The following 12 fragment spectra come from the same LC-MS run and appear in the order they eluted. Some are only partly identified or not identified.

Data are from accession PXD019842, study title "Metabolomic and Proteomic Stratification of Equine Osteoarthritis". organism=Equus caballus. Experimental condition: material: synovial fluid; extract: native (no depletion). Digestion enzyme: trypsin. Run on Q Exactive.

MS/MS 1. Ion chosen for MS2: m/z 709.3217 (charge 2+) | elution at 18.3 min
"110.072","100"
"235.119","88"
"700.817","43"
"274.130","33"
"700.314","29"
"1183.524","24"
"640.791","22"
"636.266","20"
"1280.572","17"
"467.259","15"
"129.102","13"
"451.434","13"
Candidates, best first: {"HPGSSEPGSDGLQK with a sodium ion in place of a proton (+21.982 Da) (unlocalised)": "weak, 40%", "other": "weak, 60%"}
Assigned peaks: 110.07: Imm-H | 235.12: b2 | 700.82: precursor-H2O^2+ isotope | 274.13: b3-H2O | 700.31: precursor-H2O^2+ | 1183.52: y12 | 640.79: y13^2+ | 636.27: b13^2+ | 1280.57: y13 | 129.10: y1-H2O

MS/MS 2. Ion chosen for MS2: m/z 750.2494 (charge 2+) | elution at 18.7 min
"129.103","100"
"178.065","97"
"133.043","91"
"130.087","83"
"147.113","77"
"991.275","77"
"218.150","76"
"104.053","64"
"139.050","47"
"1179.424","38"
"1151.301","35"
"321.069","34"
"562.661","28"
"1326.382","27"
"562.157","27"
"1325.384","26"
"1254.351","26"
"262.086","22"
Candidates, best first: {"C[Carbamidomethyl]C[Carbamidomethyl]ESTSEDC[Carbamidomethyl]MAK, carrying a sodium ion in place of a proton (+21.982 Da) at an undetermined site": "weak, 40%", "other": "weak, 60%"}
Assigned peaks: 129.10: y1-H2O | 133.04: a1 | 130.09: y1-NH3 | 147.11: y1 | 991.28: b8 | 218.15: y2 | 104.05: Imm-M | 1179.42: y10 | 1151.30: b9 | 321.07: b2

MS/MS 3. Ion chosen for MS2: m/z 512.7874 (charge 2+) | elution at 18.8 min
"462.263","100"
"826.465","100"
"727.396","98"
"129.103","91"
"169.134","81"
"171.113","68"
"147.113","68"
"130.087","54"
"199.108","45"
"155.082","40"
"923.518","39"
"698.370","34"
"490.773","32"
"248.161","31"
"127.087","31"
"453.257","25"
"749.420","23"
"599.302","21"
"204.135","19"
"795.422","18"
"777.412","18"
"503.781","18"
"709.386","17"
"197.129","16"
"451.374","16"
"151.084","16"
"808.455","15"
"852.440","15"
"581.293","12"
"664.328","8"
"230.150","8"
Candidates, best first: {"TPVSEKITK plus a sodium ion in place of a proton (+21.982 Da), site not determined": "strong, 90%"}
Assigned peaks: 462.26: y8^2+ | 826.47: y7 | 727.40: y6 | 129.10: y1-H2O | 169.13: int. PV-CO | 171.11: a2 | 147.11: y1 | 130.09: y1-NH3 | 199.11: b2 | 923.52: y8 | 248.16: y2 | 453.26: y8-H2O^2+ | 749.42: a7 | 777.41: b7 | 503.78: precursor-H2O^2+ | 709.39: y6-H2O | 197.13: int. PV | 808.46: y7-H2O | 664.33: b6 | 230.15: y2-H2O

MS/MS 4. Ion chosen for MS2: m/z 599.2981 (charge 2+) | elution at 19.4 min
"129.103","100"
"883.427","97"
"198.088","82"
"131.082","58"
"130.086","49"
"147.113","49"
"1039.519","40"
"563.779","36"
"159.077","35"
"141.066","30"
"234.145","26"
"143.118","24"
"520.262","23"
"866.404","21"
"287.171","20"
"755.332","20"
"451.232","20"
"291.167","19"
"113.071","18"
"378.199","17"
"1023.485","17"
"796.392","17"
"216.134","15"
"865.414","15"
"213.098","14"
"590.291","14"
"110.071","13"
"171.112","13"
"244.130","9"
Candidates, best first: {"ASGVSDRFSGSK": "moderate, 75%", "other": "very weak, 25%"}
Assigned peaks: 129.10: y1-H2O | 883.43: y8 | 198.09: b3-H2O | 131.08: a2 | 130.09: y1-NH3 | 147.11: y1 | 1039.52: y10 | 563.78: y11^2+ | 159.08: b2 | 141.07: b2-H2O | 234.15: y2 | 520.26: y10^2+ | 866.40: y8-NH3 | 291.17: y3 | 378.20: y4 | 796.39: y7 | 216.13: y2-H2O | 865.41: y8-H2O | 590.29: precursor-H2O^2+ | 244.13: int. SGV

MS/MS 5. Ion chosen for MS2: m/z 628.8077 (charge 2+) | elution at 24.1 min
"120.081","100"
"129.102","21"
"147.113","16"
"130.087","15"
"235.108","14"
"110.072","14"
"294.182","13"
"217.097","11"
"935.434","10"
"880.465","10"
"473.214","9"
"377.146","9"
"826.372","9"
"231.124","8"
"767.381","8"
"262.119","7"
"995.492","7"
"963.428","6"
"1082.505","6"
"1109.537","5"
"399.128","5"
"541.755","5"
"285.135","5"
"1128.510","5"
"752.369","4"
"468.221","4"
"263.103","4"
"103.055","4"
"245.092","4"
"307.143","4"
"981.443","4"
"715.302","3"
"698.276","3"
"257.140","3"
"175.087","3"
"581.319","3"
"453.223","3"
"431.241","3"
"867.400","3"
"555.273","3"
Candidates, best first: {"FNDLGEKHFK plus a sodium ion in place of a proton (+21.982 Da), site not determined": "strong, 90%"}
Assigned peaks: 120.08: Imm-F | 129.10: y1-H2O | 147.11: y1 | 130.09: y1-NH3 | 110.07: Imm-H | 294.18: y2 | 935.43: a8 | 880.47: y7 | 473.21: b8-H2O^2+ | 377.15: b3 | 826.37: b7 | 767.38: y6 | 262.12: b2 | 995.49: y8 | 963.43: b8 | 1109.54: y9 | 285.14: int. HF | 245.09: b2-NH3 | 698.28: b6 | 257.14: int. HF-CO | 431.24: y3 | 555.27: y9^2+

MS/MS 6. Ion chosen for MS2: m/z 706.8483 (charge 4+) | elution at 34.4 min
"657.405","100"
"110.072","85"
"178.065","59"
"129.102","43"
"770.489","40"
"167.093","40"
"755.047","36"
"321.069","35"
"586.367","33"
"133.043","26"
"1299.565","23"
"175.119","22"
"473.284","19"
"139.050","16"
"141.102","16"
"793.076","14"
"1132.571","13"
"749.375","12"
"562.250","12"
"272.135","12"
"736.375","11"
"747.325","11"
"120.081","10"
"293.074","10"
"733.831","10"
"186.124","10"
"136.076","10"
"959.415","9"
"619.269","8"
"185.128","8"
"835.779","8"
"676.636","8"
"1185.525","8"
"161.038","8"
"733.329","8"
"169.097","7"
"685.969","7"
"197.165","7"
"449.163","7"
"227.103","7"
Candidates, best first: {"C[Carbamidomethyl]C[Carbamidomethyl]KLPESERLPC[Carbamidomethyl]SE[Carbamidomethyl]NHLALALNR": "very weak, 10%", "C[Carbamidomethyl]C[Carbamidomethyl]KLPE[Carbamidomethyl]SERLPC[Carbamidomethyl]SENHLALALNR": "very weak, 10%", "C[Carbamidomethyl]C[Carbamidomethyl]KLPESE[Carbamidomethyl]RLPC[Carbamidomethyl]SENHLALALNR": "very weak, 10%", "C[Carbamidomethyl]C[Carbamidomethyl]KLPESERLPC[Carbamidomethyl]SENH[Carbamidomethyl]LALALNR": "very weak, 5%", "other": "moderate, 65%"}
Localization is not certain.
Assigned peaks (top candidate): 657.41: y6 | 110.07: Imm-H | 770.49: y7 | 755.05: y19^3+ | 321.07: b2 | 586.37: y5 | 133.04: a1 | 175.12: y1 | 473.28: y4 | 562.25: b4 | 272.14: y2-NH3 | 293.07: a2 | 959.42: b15^2+ | 185.13: int. LA | 449.16: b3 | 227.10: int. PE

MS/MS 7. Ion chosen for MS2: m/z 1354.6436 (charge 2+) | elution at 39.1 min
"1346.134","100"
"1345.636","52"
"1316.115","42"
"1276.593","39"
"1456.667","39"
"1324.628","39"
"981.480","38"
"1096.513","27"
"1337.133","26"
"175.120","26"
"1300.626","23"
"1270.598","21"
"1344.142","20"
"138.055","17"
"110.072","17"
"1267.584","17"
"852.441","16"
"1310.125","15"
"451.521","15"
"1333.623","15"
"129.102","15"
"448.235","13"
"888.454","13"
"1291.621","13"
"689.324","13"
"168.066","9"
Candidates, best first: {"HSTVLENLPQEADRDEYQLLC[Carbamidomethyl]R plus a sodium ion in place of a proton (+21.982 Da), site not determined": "weak, 40%", "other": "weak, 60%"}
Assigned peaks: 1346.13: precursor-NH3^2+ | 1345.64: precursor-H2O^2+ | 1456.67: b13 | 1324.63: b12-NH3 | 981.48: y7 | 1096.51: y8 | 175.12: y1 | 1270.60: b11 | 110.07: Imm-H | 1267.58: b21^2+ | 852.44: y6 | 448.24: y3 | 689.32: b6

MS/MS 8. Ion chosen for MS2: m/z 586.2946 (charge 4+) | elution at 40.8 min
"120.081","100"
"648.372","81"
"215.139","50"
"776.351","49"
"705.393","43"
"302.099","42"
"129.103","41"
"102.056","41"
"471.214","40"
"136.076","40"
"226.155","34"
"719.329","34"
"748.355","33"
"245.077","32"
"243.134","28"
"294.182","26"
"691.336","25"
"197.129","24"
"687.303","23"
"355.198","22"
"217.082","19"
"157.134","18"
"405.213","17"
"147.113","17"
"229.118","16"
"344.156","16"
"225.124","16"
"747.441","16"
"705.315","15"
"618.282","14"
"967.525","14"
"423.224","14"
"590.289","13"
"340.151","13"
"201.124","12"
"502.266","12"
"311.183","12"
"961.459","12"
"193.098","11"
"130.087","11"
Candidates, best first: {"[Carbamidomethyl]-RPC[Carbamidomethyl]FSALELDEGYVPKEFK": "moderate, 75%", "other": "very weak, 25%"}
Assigned peaks: 120.08: Imm-F | 648.37: y5 | 215.14: int. LE-CO | 776.35: b6 | 302.10: int. DEG | 129.10: y1-H2O | 102.06: Imm-E | 471.21: b3 | 136.08: Imm-Y | 226.16: int. PK | 748.36: a6 | 245.08: int. DE | 243.13: int. LE | 294.18: y2 | 197.13: int. VP | 687.30: b5-H2O | 355.20: int. PKE | 217.08: int. DE-CO | 405.21: y3-H2O | 147.11: y1 | 229.12: int. LD | 344.16: b5-H2O^2+ | 225.12: int. LE-H2O | 747.44: y6 | 705.32: b5 | 618.28: b4 | 967.53: y8 | 423.22: y3 | 590.29: a4 | 201.12: int. LD-CO | 502.27: int. PKEF | 311.18: b2 | 130.09: y1-NH3

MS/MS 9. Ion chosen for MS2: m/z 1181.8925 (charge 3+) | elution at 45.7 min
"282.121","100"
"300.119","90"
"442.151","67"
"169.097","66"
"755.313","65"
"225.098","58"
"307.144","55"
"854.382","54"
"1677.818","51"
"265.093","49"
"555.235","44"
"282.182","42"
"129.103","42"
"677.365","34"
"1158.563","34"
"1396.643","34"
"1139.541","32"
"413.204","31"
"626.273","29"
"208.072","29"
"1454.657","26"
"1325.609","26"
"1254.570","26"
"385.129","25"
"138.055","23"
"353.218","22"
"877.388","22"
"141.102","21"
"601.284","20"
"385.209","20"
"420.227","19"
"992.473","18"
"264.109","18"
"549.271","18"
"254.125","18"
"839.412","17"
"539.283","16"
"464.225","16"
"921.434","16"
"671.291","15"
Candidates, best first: {"[Carbamidomethyl]-SHC[Carbamidomethyl]IAEVKEDDLPSDLPALAADFAEDKEIC[Carbamidomethyl]K": "moderate, 70%", "other": "very weak, 30%"}
Assigned peaks: 282.12: b2 | 300.12: int. PSD | 442.15: b3 | 169.10: int. PA | 755.31: b6 | 307.14: y2 | 854.38: b7 | 1677.82: y15 | 555.24: b4 | 282.18: int. LPA | 129.10: y1-H2O | 677.37: y5 | 1396.64: y12 | 1139.54: y9 | 413.20: int. DLPS | 626.27: b5 | 1454.66: b12 | 1325.61: y11 | 1254.57: y10 | 353.22: int. PALA | 877.39: b15^2+ | 141.10: int. PA-CO | 420.23: y3 | 992.47: y8 | 264.11: b2-H2O | 549.27: y4 | 254.13: a2 | 839.41: y15^2+ | 539.28: int. PALAAD | 921.43: y7 | 671.29: b11^2+

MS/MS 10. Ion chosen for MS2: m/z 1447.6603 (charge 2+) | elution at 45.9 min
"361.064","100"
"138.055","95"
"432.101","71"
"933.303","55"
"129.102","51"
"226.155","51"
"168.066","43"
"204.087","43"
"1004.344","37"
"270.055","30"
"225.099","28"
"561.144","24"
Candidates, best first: {"C[Pyro-carbamidomethyl]C[Carbamidomethyl]GAEDKEAC[Carbamidomethyl]FAEEGPKLVASSQLALA": "weak, 40%", "other": "weak, 60%"}
Assigned peaks: 361.06: b3 | 432.10: b4 | 933.30: b8 | 226.16: int. PK | 1004.34: b9 | 561.14: b5

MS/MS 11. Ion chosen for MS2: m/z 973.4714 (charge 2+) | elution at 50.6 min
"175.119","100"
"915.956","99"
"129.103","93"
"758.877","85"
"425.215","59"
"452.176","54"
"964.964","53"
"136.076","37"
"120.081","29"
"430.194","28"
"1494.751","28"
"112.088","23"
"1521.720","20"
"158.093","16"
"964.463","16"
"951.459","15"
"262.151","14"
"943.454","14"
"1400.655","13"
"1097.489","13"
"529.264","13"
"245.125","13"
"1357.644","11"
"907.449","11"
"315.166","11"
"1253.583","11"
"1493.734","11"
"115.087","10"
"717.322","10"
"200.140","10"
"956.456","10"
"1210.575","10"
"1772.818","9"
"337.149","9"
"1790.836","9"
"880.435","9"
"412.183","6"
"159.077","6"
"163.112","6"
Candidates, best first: {"DAKDVFLGTFLYEYSR plus a sodium ion in place of a proton (+21.982 Da), site not determined": "strong, 90%"}
Assigned peaks: 175.12: y1 | 915.96: y15^2+ | 425.22: y3 | 452.18: b4 | 964.96: precursor-NH3^2+ | 136.08: Imm-Y | 120.08: Imm-F | 1494.75: y12 | 112.09: Imm-R-NH3 | 1521.72: b13 | 158.09: y1-NH3 | 964.46: precursor-H2O^2+ | 951.46: b9-H2O | 262.15: y2 | 245.13: y2-NH3 | 907.45: y15-NH3^2+ | 315.17: b3 | 1493.73: a13 | 717.32: y5 | 200.14: int. AK | 337.15: int. AKD[Cation:Na] | 880.44: y14^2+ | 159.08: a2

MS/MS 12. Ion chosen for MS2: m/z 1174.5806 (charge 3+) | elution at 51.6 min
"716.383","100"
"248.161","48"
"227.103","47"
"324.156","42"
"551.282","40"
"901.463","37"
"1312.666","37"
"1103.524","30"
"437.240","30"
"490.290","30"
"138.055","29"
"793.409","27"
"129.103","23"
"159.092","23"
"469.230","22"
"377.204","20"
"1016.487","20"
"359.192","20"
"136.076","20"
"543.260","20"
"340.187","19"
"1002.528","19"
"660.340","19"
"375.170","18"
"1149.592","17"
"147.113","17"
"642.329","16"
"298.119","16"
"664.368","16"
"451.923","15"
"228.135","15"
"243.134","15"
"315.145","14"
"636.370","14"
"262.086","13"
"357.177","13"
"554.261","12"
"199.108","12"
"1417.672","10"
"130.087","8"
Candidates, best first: {"VSVTC[Carbamidomethyl]LVKDFYPPEINIEWQSN[Deamidated]GQPELETK": "strong, 90%"}
Assigned peaks: 716.38: y6 | 248.16: y2 | 227.10: int. PE | 324.16: int. PPE | 551.28: int. PPEIN | 901.46: y8 | 1312.67: b11 | 1103.52: y10 | 437.24: int. PPEI | 490.29: y4 | 129.10: y1-H2O | 159.09: Imm-W | 469.23: int. PELE | 377.20: y3 | 1016.49: y9 | 359.19: y3-H2O | 136.08: Imm-Y | 543.26: y10-H2O^2+ | 340.19: int. PEI | 1002.53: b9 | 660.34: b6 | 375.17: int. TC[Carbamidomethyl]L | 1149.59: b10 | 147.11: y1 | 642.33: b6-H2O | 664.37: int. PPEINI | 228.14: int. IN | 243.13: int. EI | 315.15: int. WQ | 262.09: int. TC[Carbamidomethyl] | 357.18: int. EIN | 554.26: int. KDFY | 199.11: int. PE-CO | 1417.67: y12 | 130.09: y1-NH3